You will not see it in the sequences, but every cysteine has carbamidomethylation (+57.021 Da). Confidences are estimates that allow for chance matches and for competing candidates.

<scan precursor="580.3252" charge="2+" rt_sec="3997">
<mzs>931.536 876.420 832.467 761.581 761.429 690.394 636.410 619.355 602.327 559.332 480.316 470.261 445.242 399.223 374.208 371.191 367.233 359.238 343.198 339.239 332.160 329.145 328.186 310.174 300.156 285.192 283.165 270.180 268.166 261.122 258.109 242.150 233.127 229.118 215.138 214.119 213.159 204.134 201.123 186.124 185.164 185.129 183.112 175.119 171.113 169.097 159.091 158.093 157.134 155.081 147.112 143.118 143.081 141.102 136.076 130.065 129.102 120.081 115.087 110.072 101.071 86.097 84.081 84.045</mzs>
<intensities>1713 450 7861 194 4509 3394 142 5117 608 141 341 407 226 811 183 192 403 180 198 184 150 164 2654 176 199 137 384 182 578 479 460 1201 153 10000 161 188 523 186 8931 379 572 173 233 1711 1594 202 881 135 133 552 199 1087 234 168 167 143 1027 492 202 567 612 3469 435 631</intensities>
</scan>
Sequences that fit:
- DLVAAAPYLAR, probability 99%
Molecular formula: C53H86N14O15 | Calculated mass: 1158.6397 Da | Cleavages seen: 7 of 10 | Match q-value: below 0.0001 | Order taken from the database: D1-L2, P7-Y8, L9-A10
Ion assignments: 229.118 [b2], 201.123 [a2], 832.467 [y8], 619.355 [y5], 761.429 [y7], 86.097 [imm. L/I], 690.394 [y6], 328.186 [b3], 931.536 [y9], 175.119 [y1], 171.113 [internal VA], 242.150 [internal VAA], 143.118 [internal VA-CO], 399.223 [b4], 602.327 [y5-NH3], 185.164 [internal LV-CO], 213.159 [internal LV], 261.122 [internal PY], 470.261 [b5], 143.081 [internal AA], 445.242 [internal APYL], 169.097 [internal AP], 115.087 [internal AA-CO], 214.119 [internal AAA], 374.208 [internal PYL], 359.238 [y3], 310.174 [b3-H2O], 185.129 [internal LA], 141.102 [internal AP-CO], 136.076 [imm. Y], 233.127 [internal PY-CO], 332.160 [internal APY], 158.093 [y1-NH3], 157.134 [internal LA-CO]
Likely co-fragmented peptide: PGIVIVGVQWGDEGKGK [z=3] - 147.112 [y1], 155.081 [b2], 204.134 [y2], 268.166 [b3], 367.233 [b4], 480.316 [b5], 636.410 [b7], 876.420 [y8]

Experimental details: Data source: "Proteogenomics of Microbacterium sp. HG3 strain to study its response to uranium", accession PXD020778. Source organism: Microbacterium sp. The sample was digested using trypsin. Note that the instrument was Q Exactive HF.